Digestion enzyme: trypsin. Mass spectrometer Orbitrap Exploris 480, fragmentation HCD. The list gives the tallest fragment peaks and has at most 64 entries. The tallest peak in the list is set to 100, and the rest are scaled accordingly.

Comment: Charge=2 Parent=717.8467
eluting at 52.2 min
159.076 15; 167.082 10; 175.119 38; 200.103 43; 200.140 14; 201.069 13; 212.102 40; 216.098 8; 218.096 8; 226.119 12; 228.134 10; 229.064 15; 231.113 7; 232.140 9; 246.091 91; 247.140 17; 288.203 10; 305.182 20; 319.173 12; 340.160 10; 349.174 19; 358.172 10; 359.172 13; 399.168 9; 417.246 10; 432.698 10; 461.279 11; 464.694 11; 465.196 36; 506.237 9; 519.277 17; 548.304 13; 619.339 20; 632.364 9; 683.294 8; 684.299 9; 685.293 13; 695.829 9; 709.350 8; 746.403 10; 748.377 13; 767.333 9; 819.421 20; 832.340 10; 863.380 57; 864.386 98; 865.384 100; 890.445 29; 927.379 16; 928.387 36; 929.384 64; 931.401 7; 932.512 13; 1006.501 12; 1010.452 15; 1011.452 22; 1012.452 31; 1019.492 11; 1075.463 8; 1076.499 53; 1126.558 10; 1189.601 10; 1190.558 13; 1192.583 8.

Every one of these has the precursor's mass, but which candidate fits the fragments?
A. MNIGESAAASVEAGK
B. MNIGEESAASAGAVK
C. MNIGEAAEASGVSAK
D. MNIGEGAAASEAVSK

Answer: C

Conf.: almost certain
Assigned peaks: 200.140 y2-H2O, 216.098 int ASG, 218.096 a2, 229.064 b2-NH3, 246.091 b2, 305.182 y3, 359.172 b3, 399.168 b4-NH3, 461.279 y5, 548.304 y6, 619.339 y7, 748.377 y8, 819.421 y9, 890.445 y10, 1019.492 y11, 1189.601 y13
Probably mixed in: GTAQFPM(ox)C(cam)GFSGR (2+, m/z 716.31): 159.076 b2, 175.119 y1, 232.140 y2, 319.173 y3, 358.172 b4, 683.294 y6, 927.379 y8